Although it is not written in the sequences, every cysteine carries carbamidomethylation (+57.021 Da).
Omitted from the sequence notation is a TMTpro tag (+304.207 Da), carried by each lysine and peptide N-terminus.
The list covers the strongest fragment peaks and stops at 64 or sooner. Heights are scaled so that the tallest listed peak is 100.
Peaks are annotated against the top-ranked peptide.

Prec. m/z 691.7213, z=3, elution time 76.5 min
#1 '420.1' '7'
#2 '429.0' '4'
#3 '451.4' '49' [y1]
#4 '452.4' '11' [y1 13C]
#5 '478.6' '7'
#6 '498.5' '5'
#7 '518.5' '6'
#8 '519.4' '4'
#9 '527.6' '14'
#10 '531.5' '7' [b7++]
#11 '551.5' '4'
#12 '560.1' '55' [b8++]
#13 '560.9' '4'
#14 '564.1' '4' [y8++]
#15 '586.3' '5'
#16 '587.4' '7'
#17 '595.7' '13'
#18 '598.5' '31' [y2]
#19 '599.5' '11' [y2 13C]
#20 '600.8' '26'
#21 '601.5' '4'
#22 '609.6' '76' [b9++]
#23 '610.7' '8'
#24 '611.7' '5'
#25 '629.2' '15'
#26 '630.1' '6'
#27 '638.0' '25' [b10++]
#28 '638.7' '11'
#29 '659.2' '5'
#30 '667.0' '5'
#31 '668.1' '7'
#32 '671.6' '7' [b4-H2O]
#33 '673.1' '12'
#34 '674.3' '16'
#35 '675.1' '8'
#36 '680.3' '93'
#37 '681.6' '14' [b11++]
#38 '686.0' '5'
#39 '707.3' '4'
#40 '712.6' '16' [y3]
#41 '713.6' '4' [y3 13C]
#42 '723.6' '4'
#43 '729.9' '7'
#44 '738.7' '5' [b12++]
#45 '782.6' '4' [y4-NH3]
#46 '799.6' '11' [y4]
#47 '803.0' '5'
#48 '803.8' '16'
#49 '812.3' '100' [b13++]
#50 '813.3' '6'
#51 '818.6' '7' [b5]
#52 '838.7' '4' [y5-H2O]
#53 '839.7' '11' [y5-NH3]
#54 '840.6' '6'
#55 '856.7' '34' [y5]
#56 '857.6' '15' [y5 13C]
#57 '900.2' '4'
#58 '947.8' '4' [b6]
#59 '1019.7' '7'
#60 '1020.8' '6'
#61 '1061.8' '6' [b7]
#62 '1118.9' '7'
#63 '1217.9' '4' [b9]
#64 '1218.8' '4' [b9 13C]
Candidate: ALSLEENGVGSNFK (confidence 99%)
PTMs: only the fixed ones | Elemental formula: C79[13C]14H151N19[15N]4O29 | Calculated mass: 2072.1399 Da | Share of listed intensity explained: 58% | Bonds covered: 9 of 13 | From protein: Dedicator of cytokinesis protein 8 (DOCK8, Q8NF50) | Species: Homo sapiens | Neutral mass: 2072.142 Da

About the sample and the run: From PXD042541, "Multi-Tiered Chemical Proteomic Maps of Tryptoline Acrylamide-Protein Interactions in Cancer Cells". Sample source (organism): Homo sapiens. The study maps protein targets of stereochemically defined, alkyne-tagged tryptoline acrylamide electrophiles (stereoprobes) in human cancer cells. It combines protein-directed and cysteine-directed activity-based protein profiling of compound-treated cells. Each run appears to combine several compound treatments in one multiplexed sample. The sample: strain: Ramos; material: cells. The digest was prepared with trypsin. Ion dissociation was performed by CID. The fragment scans are low resolution (about ±0.5 m/z).